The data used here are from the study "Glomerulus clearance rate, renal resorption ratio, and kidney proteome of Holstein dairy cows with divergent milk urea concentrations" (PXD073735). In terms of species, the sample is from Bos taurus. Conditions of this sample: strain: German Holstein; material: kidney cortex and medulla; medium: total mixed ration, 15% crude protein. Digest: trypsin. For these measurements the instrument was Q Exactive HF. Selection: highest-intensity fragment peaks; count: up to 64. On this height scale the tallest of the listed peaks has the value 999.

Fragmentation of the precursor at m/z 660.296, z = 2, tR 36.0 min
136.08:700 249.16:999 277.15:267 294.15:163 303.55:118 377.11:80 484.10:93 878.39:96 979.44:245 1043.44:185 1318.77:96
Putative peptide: YITGTDM[Oxidation]LDM[Oxidation]K
Estimated probability: 0.60
Other possibilities: other (prob. 0.40)
Precursor neutral mass: 1318.577 Da
What each peak is:
136.08	Imm-Y
249.16	a2
277.15	b2
294.15	y2
878.39	y8-CH4SO
979.44	y9-CH4SO
1043.44	y9